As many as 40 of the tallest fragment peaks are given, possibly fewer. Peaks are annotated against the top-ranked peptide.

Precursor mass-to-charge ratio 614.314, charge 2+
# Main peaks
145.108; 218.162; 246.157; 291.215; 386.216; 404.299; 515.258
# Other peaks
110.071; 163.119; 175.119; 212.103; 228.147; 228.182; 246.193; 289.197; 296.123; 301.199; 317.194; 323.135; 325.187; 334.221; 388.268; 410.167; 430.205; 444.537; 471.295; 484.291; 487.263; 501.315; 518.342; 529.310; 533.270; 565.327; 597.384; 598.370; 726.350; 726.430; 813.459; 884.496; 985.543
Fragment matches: 291.22 -> y1, 404.30 -> y2, 518.34 -> y3, 246.16 -> b1, 317.19 -> b2, 501.32 -> y3-NH3, 597.38 -> y4-H2O, 598.37 -> y4-NH3, 726.43 -> y5-H2O, 813.46 -> y6-H3PO4, 884.50 -> y7-H3PO4, 386.22 -> b3-H3PO4, 515.26 -> b4-H3PO4, 726.35 -> b6-H3PO4, 218.16 -> a1, 289.20 -> a2, 565.33 -> precursor-H3PO4 2+, 212.10 -> int(PN), 325.19 -> int(PNL), 145.11 -> cleaved tag
Candidate: [+144.1021]-TAS[+79.9663]EPNLK[+144.1021]
Match confidence: 0.99
Molecular formula: C44[13C]6H87N12[15N]2O19P
Theoretical neutral mass: 1226.6152 Da
Matched intensity: 78%
Bond coverage: 5 of 7
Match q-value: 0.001
Precursor neutral mass: 1226.613 Da
Residues the ladder does not order: S3-P5

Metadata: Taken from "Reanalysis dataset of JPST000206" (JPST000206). Species: Homo sapiens. Sample conditions: strain: HCT116; material: cells; extract: IMAC phosphopeptide enrichment; itraq mix: metastatic clone (116, 117) and non-metastatic parent clone (114, 115). The protein sample was treated with trypsin for digestion. Spectra from LTQ Orbitrap Velos.